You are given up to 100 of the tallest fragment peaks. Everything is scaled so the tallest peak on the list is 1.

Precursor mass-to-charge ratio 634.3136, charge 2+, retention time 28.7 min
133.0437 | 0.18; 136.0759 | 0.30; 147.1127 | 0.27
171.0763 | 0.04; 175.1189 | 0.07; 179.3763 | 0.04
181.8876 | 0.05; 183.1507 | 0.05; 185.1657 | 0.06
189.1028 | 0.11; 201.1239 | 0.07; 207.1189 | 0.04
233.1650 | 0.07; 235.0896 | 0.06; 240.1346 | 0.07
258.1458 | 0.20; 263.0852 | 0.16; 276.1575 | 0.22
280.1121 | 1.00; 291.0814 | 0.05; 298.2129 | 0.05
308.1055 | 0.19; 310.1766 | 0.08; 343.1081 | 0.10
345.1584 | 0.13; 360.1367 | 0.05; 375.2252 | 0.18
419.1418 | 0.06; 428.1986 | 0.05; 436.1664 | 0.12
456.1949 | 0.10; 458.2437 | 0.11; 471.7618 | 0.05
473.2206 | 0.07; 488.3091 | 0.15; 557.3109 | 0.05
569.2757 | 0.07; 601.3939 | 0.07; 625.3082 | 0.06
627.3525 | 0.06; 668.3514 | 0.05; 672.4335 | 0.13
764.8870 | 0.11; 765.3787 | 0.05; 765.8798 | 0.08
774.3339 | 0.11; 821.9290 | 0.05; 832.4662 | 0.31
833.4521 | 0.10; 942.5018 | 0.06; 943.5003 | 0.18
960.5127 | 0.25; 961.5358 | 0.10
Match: C[Carbamidomethyl]FQC[Carbamidomethyl]ALLVEK (almost certain, 99%)
Elemental formula: C55H90N14O16S2; Monoisotopic mass: 1266.6101 Da; Precursor error: +2.0 ppm; Explained intensity: 63%; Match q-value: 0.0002; Observed mass: 1266.613 Da; Residues whose order the peaks leave open: C1-F2
Assignments: 147.11 y1, 276.16 y2, 375.23 y3, 488.31 y4, 601.39 y5, 672.43 y6, 832.47 y7, 960.51 y8, 308.11 b2, 436.17 b3, 258.15 y2-H2O, 942.50 y8-H2O, 943.50 y8-NH3, 471.76 y8-H2O 2+, 419.14 b3-NH3, 133.04 a1, 280.11 a2, 625.31 precursor-H2O 2+, 298.21 internal ALL, 345.16 internal C[Carbamidomethyl]AL, 360.14 internal QC[Carbamidomethyl]A, 458.24 internal C[Carbamidomethyl]ALL, 473.22 internal QC[Carbamidomethyl]AL

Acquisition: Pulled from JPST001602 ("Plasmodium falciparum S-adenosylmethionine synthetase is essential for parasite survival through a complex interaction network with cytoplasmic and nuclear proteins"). Conditions of this sample: organism: Plasmodium falciparum; strain: NF54; extract: streptavidin pull-down of biotinylated proteins; method: nanoLC-MS/MS Orbitrap Exploris 480 DDA positive mode. Proteins were proteolysed with trypsin. Tandem mass spectra were obtained by HCD.